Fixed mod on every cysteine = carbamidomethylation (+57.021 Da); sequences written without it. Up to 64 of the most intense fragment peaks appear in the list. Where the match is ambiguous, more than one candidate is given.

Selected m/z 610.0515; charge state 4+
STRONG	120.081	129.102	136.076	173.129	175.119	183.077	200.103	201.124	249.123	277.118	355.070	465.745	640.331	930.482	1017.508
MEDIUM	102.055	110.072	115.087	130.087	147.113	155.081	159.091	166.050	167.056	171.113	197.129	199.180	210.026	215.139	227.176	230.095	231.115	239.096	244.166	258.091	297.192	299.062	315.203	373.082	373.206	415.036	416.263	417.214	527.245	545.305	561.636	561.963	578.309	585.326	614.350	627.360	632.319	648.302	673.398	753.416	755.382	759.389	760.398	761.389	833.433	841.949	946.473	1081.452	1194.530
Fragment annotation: 930.482: y8; 120.081: immonium F; 465.745: y8²⁺; 136.076: immonium Y; 200.103: b2; 183.077: b2-NH3; 175.119: y1; 640.331: int. PAKDDL; 833.433: y7; 673.398: y6; 545.305: y5; 416.263: y4; 102.055: immonium E; 841.949: y15²⁺; 527.245: int. PAKDD; 297.192: int. PAK; 561.636: y15³⁺; 417.214: y7²⁺
Assignment: AQFEYDPAKDDLIPCKEAGIR isolated at M+1
Assignment confidence: 0.90
Modified residues: only the fixed ones | Chemical formula: C107H166N28O35S | Intensity explained: 44% | From protein: Peripheral plasma membrane protein CASK (CASK, O14936) | Protein positions: 619-639 | Organism: Homo sapiens | Neutral mass: 2436.177 Da (M+1 peak)

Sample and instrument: Organism(s): Homo sapiens. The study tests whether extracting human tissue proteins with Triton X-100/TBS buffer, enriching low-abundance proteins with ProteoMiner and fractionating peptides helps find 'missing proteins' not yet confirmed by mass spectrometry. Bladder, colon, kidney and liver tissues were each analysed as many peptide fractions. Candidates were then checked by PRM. Experimental condition: material: colon tissue; method: LC-MS/MS, Q Exactive HF. Enzyme: trypsin. Fragmented by HCD.